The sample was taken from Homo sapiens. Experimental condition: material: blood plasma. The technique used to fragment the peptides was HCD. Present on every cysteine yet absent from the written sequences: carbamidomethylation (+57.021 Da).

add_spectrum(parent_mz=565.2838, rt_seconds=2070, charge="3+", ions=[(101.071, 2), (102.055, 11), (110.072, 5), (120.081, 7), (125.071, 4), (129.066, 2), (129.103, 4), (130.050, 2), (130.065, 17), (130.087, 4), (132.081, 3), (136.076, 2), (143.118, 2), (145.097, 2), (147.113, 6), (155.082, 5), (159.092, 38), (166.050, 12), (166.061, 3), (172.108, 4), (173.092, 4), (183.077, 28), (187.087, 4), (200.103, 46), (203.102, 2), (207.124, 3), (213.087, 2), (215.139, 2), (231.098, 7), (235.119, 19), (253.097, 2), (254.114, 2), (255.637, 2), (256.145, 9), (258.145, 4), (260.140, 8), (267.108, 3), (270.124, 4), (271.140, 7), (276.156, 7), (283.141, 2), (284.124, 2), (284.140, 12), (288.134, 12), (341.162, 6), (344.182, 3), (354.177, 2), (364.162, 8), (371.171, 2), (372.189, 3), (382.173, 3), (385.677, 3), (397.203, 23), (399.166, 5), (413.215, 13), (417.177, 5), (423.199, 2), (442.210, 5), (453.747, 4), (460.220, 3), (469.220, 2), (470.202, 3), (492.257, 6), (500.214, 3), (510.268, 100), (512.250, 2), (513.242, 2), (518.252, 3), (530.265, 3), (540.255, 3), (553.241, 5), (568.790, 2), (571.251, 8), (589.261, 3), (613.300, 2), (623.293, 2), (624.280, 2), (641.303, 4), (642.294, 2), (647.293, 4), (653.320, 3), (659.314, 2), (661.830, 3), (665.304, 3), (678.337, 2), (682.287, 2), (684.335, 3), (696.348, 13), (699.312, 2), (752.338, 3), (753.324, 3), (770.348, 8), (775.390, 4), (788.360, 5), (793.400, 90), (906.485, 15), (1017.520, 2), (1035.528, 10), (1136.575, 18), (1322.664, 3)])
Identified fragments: 101.071 is immonium Q, 102.055 is immonium E, 110.072 is immonium H, 129.103 is y(1)-H2O, 130.087 is y(1)-NH3, 145.097 is AT-CO internal, 147.113 is y(1), 155.082 is AT-H2O internal, 159.092 is immonium W, 172.108 is a(2), 173.092 is AT internal, 183.077 is b(2)-NH3, 200.103 is b(2), 203.102 is TE-CO internal, 207.124 is PH-CO internal, 213.087 is TE-H2O internal, 231.098 is TE internal, 235.119 is PH internal, 254.114 is b(3)-NH3, 255.637 is y(4)++, 256.145 is PW-CO internal, 258.145 is y(2)-H2O, 260.140 is TW-CO internal, 267.108 is HE internal, 270.124 is TW-H2O internal, 271.140 is b(3), 276.156 is y(2), 284.140 is PW internal, 288.134 is TW internal, 344.182 is TEL internal, 354.177 is b(4)-H2O, 364.162 is PHE internal, 372.189 is b(4), 397.203 is y(6)++, 399.166 is WTE-H2O internal, 413.215 is y(3), 417.177 is WTE internal, 453.747 is y(7)++, 460.220 is ATWT internal, 492.257 is y(4)-H2O, 510.268 is y(4), 518.252 is PWPH internal, 530.265 is WTEL internal, 540.255 is b(5)-H2O, 568.790 is y(9)++, 641.303 is b(6)-H2O, 642.294 is b(6)-NH3, 647.293 is PWPHE internal, 653.320 is y(10)-NH3++, 659.314 is b(6), 661.830 is y(10)++, 678.337 is y(5)-H2O, 696.348 is y(5), 770.348 is b(7)-H2O, 775.390 is y(6)-H2O, 788.360 is b(7), 793.400 is y(6), 906.485 is y(7), 1017.520 is y(8)-H2O, 1035.528 is y(8), 1136.575 is y(9), 1322.664 is y(10)
Shortlist:
* AQATWTELPWPHEK (prob. 99%)
Chemical formula: C79H112N20O22
Matched intensity: 82%
Source protein: Hemopexin (HPX, P02790)
Position in protein: 389-402
Residues the ladder does not order: A1-Q2